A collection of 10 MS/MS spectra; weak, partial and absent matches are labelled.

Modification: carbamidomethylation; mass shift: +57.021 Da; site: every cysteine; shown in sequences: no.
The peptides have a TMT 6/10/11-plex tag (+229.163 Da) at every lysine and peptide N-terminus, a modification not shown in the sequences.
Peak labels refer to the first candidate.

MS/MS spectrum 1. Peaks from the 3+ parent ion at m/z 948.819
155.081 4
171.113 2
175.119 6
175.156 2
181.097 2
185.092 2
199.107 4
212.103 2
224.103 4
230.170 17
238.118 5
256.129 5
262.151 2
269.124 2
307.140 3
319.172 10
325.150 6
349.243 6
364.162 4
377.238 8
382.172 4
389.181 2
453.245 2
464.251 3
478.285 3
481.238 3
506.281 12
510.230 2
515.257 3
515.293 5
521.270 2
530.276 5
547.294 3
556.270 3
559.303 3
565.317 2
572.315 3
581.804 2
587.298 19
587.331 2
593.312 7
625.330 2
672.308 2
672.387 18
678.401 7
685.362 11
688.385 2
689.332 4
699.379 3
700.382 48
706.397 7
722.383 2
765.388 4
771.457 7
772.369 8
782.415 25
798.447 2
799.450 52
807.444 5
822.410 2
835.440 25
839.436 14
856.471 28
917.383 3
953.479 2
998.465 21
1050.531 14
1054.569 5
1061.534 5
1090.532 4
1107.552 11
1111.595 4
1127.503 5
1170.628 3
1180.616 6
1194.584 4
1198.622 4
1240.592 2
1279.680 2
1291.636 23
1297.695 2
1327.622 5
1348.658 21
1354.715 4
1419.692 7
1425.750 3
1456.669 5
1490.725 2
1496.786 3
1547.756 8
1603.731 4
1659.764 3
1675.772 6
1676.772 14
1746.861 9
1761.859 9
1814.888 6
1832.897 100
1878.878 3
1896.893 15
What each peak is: 175.12 is y1, 262.15 is y2, 319.17 is y3, 515.29 is y5, 572.32 is y6, 685.36 is y7, 782.42 is y8, 839.44 is y9, 953.48 is y10, 1050.53 is y11, 1107.55 is y12, 1194.58 is y13, 1291.64 is y14, 1348.66 is y15, 1419.69 is y16, 1490.73 is y17, 1547.76 is y18, 530.28 is b3, 587.30 is b4, 700.38 is b5, 799.45 is b6, 856.47 is b7, 1054.57 is b9, 1111.60 is b10, 1198.62 is b11, 1297.70 is b12, 1354.72 is b13, 1425.75 is b14, 1496.79 is b15, 765.39 is y8-NH3, 822.41 is y9-NH3, 1090.53 is y12-NH3, 1180.62 is b11-H2O, 1279.68 is b12-H2O, 559.30 is a4, 672.39 is a5, 771.46 is a6, 1170.63 is a11, 155.08 is GP internal, 171.11 is GI internal, 181.10 is PT-H2O internal, 185.09 is PS internal, 199.11 is PT internal, 212.10 is PN internal, 238.12 is GPT-H2O internal, 256.13 is GPT internal, 269.12 is GPN internal, 325.15 is GPP[Oxidation]G internal, 382.17 is NGPP[Oxidation] internal, 464.25 is PP[Oxidation]GPV internal, 510.23 is PSGPNG internal, 521.27 is PP[Oxidation]GPVG internal, 230.17 is tag ion
Ranked matches:
* GENGIVGPTGSVGAAGPSGPNGPP[Oxidation]GPVGSR (0.90)
PTMs: oxidation on P24; Molecular formula: C117[13C]4H195N36[15N]O42; Theoretical neutral mass: 2843.4365 Da; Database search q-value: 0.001

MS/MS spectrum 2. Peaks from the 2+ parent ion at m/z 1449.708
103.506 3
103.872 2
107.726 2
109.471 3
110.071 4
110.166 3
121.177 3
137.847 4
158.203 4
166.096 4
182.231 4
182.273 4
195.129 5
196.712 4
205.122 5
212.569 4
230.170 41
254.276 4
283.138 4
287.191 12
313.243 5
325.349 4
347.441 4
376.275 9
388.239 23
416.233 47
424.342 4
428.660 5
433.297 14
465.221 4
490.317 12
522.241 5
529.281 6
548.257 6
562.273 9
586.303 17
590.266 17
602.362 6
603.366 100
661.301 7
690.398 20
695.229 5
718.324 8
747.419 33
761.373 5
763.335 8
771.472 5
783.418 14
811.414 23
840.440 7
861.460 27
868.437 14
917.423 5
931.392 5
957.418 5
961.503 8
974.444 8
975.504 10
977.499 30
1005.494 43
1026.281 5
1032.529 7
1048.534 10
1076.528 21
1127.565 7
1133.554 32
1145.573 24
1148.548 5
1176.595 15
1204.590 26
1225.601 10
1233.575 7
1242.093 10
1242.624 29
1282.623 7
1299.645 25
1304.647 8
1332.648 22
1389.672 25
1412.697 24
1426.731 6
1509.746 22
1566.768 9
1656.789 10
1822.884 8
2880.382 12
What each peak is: 376.28 is y1, 433.30 is y2, 490.32 is y3, 603.37 is y4, 690.40 is y5, 747.42 is y6, 861.46 is y7, 975.50 is y8, 1032.53 is y9, 1145.57 is y10, 1242.62 is y11, 1299.65 is y12, 1412.70 is y13, 1509.75 is y14, 1566.77 is y15, 1822.88 is y18, 1242.09 is y25²⁺, 287.19 is b1, 416.23 is b2, 529.28 is b3, 586.30 is b4, 811.41 is b6, 868.44 is b7, 1005.49 is b8, 1076.53 is b9, 1133.55 is b10, 1204.59 is b11, 1332.65 is b12, 1389.67 is b13, 1656.79 is b16, 1233.58 is b25²⁺, 1127.57 is y10-H2O, 1225.60 is y11-NH3, 1282.62 is y12-NH3, 388.24 is a2, 783.42 is a6, 840.44 is a7, 977.50 is a8, 1048.53 is a9, 1176.60 is a11, 1304.65 is a12, 283.14 is GPQ internal, 548.26 is PQGHAG internal, 590.27 is P[Oxidation]GPQGH internal, 110.07 is Imm-H, 230.17 is tag ion
Ranked matches:
* GEP[Oxidation]GPQGHAGAQGPP[Oxidation]GPP[Oxidation]GNNGSP[Oxidation]GGK (0.75)

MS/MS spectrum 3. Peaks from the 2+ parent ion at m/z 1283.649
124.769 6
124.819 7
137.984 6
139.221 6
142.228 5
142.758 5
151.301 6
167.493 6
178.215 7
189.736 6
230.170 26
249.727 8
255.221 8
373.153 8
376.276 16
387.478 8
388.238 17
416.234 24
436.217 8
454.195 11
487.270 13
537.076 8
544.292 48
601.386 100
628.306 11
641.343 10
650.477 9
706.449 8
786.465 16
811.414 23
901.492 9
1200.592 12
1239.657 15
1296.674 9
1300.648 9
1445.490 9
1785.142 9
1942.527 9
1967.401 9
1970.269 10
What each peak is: 376.28 is y1, 601.39 is y4, 786.47 is y6, 901.49 is y7, 1239.66 is y11, 1296.67 is y12, 416.23 is b2, 487.27 is b3, 544.29 is b4, 641.34 is b5, 811.41 is b7, 388.24 is a2, 454.20 is PP[Oxidation]GAD internal, 230.17 is tag ion
Ranked matches:
* GEAGPP[Oxidation]GP[Oxidation]AGFAGPP[Oxidation]GADGQPGAK (0.35)

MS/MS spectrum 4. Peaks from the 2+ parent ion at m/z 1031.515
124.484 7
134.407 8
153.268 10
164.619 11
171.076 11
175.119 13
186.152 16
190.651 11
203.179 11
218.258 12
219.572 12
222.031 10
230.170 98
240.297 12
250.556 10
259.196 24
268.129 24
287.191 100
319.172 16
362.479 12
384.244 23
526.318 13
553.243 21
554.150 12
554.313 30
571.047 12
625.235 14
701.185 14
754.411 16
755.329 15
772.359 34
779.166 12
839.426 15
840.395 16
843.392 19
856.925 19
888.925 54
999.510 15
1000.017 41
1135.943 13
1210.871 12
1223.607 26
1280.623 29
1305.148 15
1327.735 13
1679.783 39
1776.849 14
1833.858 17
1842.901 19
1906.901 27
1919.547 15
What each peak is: 175.12 is y1, 319.17 is y3, 772.36 is y8, 843.39 is y9, 1223.61 is y13, 1280.62 is y14, 287.19 is b1, 384.24 is b2, 554.31 is b4, 839.43 is b7, 755.33 is y8-NH3, 259.20 is a1, 526.32 is a4, 268.13 is PP[Oxidation]G internal, 553.24 is PP[Oxidation]GPMG internal, 230.17 is tag ion
Ranked matches:
* GPP[Oxidation]GPMGPP[Oxidation]GLAGPP[Oxidation]GESGR (0.35)

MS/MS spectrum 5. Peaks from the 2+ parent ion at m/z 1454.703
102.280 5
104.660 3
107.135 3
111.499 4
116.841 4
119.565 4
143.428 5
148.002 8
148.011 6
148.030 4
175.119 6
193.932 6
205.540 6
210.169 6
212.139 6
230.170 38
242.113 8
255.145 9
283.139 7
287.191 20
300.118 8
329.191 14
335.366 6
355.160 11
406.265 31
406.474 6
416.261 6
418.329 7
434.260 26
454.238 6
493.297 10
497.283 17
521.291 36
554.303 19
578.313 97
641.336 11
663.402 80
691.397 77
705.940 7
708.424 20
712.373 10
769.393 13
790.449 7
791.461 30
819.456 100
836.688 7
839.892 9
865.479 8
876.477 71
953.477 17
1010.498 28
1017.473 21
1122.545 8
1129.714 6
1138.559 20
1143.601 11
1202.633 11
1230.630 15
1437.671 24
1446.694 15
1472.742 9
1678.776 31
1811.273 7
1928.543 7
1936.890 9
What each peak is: 175.12 is y1, 329.19 is y3, 497.28 is y5, 554.30 is y6, 641.34 is y7, 712.37 is y8, 769.39 is y9, 953.48 is y11, 1010.50 is y12, 1138.56 is y13, 1437.67 is y16, 1678.78 is y19, 839.89 is y19²⁺, 287.19 is b1, 434.26 is b2, 521.29 is b3, 578.31 is b4, 691.40 is b5, 819.46 is b6, 876.48 is b7, 1143.60 is b10, 1230.63 is b11, 255.15 is y2-NH3, 406.27 is a2, 493.30 is a3, 663.40 is a5, 791.46 is a6, 1202.63 is a11, 242.11 is GSP internal, 283.14 is QGP internal, 300.12 is P[Oxidation]GE internal, 355.16 is PP[Oxidation]GS internal, 230.17 is tag ion
Ranked matches:
* GFSGLQGPP[Oxidation]GSPGSP[Oxidation]GEQGPSGASGPAGPR (0.70)

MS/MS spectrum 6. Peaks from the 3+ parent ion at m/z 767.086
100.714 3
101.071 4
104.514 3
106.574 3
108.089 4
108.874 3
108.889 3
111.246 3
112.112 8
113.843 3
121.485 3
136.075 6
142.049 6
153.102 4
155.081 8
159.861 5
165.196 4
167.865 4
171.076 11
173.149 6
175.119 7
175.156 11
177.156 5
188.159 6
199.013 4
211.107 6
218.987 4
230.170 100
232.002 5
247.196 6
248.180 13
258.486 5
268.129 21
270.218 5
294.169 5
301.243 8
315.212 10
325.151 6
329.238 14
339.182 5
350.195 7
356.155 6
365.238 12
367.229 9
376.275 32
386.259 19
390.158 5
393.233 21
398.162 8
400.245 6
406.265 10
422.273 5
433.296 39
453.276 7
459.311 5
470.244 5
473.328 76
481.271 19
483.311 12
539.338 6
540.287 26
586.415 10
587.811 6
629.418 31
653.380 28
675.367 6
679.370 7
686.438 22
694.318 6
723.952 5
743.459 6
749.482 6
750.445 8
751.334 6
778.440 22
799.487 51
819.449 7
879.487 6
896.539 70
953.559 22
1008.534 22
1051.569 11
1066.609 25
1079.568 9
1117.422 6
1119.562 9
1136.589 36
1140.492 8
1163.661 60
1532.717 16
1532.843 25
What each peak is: 376.28 is y1, 433.30 is y2, 629.42 is y4, 315.21 is y4²⁺, 686.44 is y5, 799.49 is y6, 400.25 is y6²⁺, 896.54 is y7, 953.56 is y8, 1066.61 is y9, 1163.66 is y10, 329.24 is b1, 386.26 is b2, 483.31 is b3, 653.38 is b5, 1008.53 is b9, 1079.57 is b10, 1136.59 is b11, 819.45 is b7-H2O, 1119.56 is b11-NH3, 301.24 is a1, 1051.57 is a10, 155.08 is GP internal, 171.08 is P[Oxidation]G internal, 211.11 is PP[Oxidation] internal, 268.13 is GPP[Oxidation] internal, 325.15 is GPP[Oxidation]G internal, 356.16 is PSGN internal, 230.17 is tag ion
Ranked matches:
* VGPP[Oxidation]GPSGNAGPP[Oxidation]GPP[Oxidation]GPVGK (0.75)

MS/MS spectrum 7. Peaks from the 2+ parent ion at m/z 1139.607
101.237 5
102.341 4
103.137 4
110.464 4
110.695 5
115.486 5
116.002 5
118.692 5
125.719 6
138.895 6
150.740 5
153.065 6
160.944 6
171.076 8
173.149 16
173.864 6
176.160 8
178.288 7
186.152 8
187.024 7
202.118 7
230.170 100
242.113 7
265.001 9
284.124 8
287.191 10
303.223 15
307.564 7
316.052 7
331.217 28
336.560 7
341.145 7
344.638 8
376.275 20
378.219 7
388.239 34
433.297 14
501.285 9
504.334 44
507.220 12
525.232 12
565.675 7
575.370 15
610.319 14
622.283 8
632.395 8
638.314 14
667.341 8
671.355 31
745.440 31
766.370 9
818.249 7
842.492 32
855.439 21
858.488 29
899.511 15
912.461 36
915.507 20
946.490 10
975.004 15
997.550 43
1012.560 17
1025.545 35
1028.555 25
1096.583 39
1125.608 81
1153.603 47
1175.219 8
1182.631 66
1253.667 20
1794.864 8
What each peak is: 376.28 is y1, 433.30 is y2, 504.33 is y3, 575.37 is y4, 632.40 is y5, 745.44 is y6, 858.49 is y7, 915.51 is y8, 1028.56 is y9, 1125.61 is y10, 1182.63 is y11, 1253.67 is y12, 331.22 is b1, 388.24 is b2, 501.29 is b3, 671.36 is b5, 855.44 is b7, 912.46 is b8, 1025.55 is b9, 1096.58 is b10, 1153.60 is b11, 303.22 is a1, 997.55 is a9, 171.08 is GP[Oxidation] internal, 242.11 is GPS internal, 284.12 is GP[Oxidation]P[Oxidation] internal, 341.15 is GP[Oxidation]P[Oxidation]G internal, 525.23 is P[Oxidation]P[Oxidation]GPSG internal, 230.17 is tag ion
Ranked matches:
* TGP[Oxidation]P[Oxidation]GPSGIAGPP[Oxidation]GP[Oxidation]P[Oxidation]GAAGK (0.40)
* TGP[Oxidation]P[Oxidation]GPSGIAGP[Oxidation]P[Oxidation]GPP[Oxidation]GAAGK (0.35)
Same sequence; the site is what is uncertain.

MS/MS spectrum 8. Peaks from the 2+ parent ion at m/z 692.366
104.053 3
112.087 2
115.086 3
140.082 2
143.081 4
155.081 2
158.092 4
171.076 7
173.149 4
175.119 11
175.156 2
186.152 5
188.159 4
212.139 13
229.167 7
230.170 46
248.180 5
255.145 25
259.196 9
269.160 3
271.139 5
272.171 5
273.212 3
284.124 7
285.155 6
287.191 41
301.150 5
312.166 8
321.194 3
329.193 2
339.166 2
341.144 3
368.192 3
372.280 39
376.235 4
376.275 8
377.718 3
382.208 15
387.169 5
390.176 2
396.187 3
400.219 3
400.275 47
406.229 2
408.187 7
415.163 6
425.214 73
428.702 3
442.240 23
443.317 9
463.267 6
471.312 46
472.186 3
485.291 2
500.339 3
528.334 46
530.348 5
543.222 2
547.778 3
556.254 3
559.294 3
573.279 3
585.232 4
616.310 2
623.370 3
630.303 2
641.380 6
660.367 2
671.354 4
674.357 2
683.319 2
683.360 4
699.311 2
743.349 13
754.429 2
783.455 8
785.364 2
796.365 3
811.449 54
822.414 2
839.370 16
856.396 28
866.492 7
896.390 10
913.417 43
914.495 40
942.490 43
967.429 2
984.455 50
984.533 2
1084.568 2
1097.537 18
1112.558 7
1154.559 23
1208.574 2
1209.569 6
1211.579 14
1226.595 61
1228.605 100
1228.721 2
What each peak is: 175.12 is y1, 272.17 is y2, 329.19 is y3, 442.24 is y4, 573.28 is y5, 630.30 is y6, 743.35 is y7, 856.40 is y8, 428.70 is y8²⁺, 913.42 is y9, 984.46 is y10, 1097.54 is y11, 287.19 is b1, 400.28 is b2, 471.31 is b3, 528.33 is b4, 641.38 is b5, 754.43 is b6, 811.45 is b7, 942.49 is b8, 1112.56 is b10, 158.09 is y1-NH3, 255.15 is y2-NH3, 312.17 is y3-NH3, 425.21 is y4-NH3, 556.25 is y5-NH3, 839.37 is y8-NH3, 896.39 is y9-NH3, 967.43 is y10-NH3, 623.37 is b5-H2O, 259.20 is a1, 372.28 is a2, 443.32 is a3, 500.34 is a4, 783.46 is a7, 914.50 is a8, 1084.57 is a10, 683.36 is parent-H2O²⁺, 143.08 is GP[Oxidation]-CO internal, 155.08 is GP internal, 171.08 is GP[Oxidation] internal, 284.12 is GP[Oxidation]P[Oxidation] internal, 341.14 is GP[Oxidation]P[Oxidation]G internal, 415.16 is P[Oxidation]P[Oxidation]GM internal, 472.19 is P[Oxidation]GMP[Oxidation]G internal, 585.23 is P[Oxidation]P[Oxidation]GMP[Oxidation]G internal, 104.05 is Imm-M, 112.09 is Imm-R-NH3, 230.17 is tag ion
Ranked matches:
* GLAGP[Oxidation]P[Oxidation]GMP[Oxidation]GPR (0.90)
PTMs: oxidation on P5, oxidation on P6 and oxidation on P9; Molecular formula: C56[13C]4H99N16[15N]O18S; Theoretical neutral mass: 1382.7179 Da; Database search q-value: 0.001

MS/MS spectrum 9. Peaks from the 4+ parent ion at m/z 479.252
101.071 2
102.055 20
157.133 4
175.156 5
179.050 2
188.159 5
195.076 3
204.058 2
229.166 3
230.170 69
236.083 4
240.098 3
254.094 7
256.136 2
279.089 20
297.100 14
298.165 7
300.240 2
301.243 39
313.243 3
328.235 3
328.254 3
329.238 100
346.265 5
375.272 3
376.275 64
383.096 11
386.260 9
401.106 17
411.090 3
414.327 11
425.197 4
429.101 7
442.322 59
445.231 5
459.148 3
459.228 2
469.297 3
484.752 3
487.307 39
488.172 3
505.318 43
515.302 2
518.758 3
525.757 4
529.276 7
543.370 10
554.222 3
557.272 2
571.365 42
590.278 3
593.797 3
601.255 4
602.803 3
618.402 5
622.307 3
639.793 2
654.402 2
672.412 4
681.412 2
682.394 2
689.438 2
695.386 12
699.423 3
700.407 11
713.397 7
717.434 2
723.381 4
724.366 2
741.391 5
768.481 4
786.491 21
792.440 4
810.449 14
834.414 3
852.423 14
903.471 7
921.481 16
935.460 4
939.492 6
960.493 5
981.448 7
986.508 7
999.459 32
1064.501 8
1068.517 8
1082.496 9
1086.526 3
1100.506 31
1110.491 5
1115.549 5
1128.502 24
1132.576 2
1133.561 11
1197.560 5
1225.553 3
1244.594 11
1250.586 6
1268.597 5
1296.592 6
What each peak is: 376.28 is y1, 505.32 is y2, 618.40 is y3, 689.44 is y4, 786.49 is y5, 329.24 is b1, 442.32 is b2, 571.37 is b3, 724.37 is b4, 852.42 is b5, 999.46 is b6, 1128.50 is b7, 1225.55 is b8, 1296.59 is b9, 487.31 is y2-H2O, 672.41 is y4-NH3, 768.48 is y5-H2O, 834.41 is b5-H2O, 935.46 is b6-CH4SO, 981.45 is b6-H2O, 1064.50 is b7-CH4SO, 1110.49 is b7-H2O, 301.24 is a1, 414.33 is a2, 543.37 is a3, 1100.51 is a7, 1197.56 is a8, 1268.60 is a9, 411.09 is E[Cation:Al]QM[Oxidation]-H2O internal, 429.10 is E[Cation:Al]QM[Oxidation] internal, 101.07 is Imm-Q, 102.06 is Imm-E, 230.17 is tag ion
Ranked matches:
* VIEEQM[Oxidation]EPALEK with an aluminium ion in place of three protons (+23.958 Da); the site is not settled (0.90)

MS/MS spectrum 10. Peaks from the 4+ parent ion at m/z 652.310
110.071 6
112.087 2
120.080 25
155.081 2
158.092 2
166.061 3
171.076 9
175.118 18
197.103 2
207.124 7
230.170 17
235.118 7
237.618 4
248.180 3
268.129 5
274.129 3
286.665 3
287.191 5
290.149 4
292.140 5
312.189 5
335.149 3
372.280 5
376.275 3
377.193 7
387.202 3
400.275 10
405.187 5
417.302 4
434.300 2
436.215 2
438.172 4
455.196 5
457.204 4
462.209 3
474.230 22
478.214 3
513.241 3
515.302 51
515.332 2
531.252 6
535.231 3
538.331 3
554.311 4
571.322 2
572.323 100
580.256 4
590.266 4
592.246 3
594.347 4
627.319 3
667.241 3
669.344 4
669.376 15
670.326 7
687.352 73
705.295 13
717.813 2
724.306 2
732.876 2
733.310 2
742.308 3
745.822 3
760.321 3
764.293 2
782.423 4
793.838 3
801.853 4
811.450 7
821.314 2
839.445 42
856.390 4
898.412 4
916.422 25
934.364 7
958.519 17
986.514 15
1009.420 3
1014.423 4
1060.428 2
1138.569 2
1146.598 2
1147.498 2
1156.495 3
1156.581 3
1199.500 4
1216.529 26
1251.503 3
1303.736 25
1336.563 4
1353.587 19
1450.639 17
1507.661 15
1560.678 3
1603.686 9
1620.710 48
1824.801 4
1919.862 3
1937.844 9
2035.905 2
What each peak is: 175.12 is y1, 474.23 is y4, 237.62 is y4²⁺, 687.35 is y6, 268.13 is y7³⁺, 916.42 is y9, 580.26 is y11²⁺, 1216.53 is y12, 1353.59 is y13, 1450.64 is y14, 1507.66 is y15, 1620.71 is y16, 1824.80 is y18, 1937.84 is y19, 287.19 is b1, 400.28 is b2, 515.30 is b3, 572.32 is b4, 669.38 is b5, 782.42 is b6, 839.45 is b7, 986.51 is b8, 1156.58 is b10, 1919.86 is b18, 158.09 is y1-NH3, 457.20 is y4-NH3, 669.34 is y6-H2O, 670.33 is y6-NH3, 898.41 is y9-H2O, 1014.42 is y10-NH3, 1199.50 is y12-NH3, 1336.56 is y13-NH3, 745.82 is y15-NH3²⁺, 1603.69 is y16-NH3, 801.85 is y16-H2O²⁺, 554.31 is b4-H2O, 1138.57 is b10-H2O, 372.28 is a2, 811.45 is a7, 958.52 is a8, 155.08 is GP internal, 171.08 is P[Oxidation]G internal, 207.12 is PH-CO internal, 235.12 is PH internal, 292.14 is GPH internal, 405.19 is P[Oxidation]GPH internal, 438.17 is HGQD internal, 462.21 is P[Oxidation]GPHG internal, 590.27 is P[Oxidation]GPHGQ internal, 592.25 is PHGQDG internal, 110.07 is Imm-H, 112.09 is Imm-R-NH3, 120.08 is Imm-F, 230.17 is tag ion
Ranked matches:
* GLDGPP[Oxidation]GFP[Oxidation]GPHGQDGGDGRP[Oxidation]GER (0.75)

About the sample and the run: Species: Mus musculus. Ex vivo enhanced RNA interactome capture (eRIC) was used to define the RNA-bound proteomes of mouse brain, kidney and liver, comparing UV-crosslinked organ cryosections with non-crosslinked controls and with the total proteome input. Organ cryosections UV-crosslinked (254 nm) or not, lysed, poly(A) RNPs captured on LNA2.T beads and RNase-eluted; SP3 digestion, TMT10plex labelling, high-pH fractionation; nano-LC C18 on Orbitrap Fusion Lumos, positive DDA. Digested with trypsin. The instrument was Orbitrap Fusion Lumos.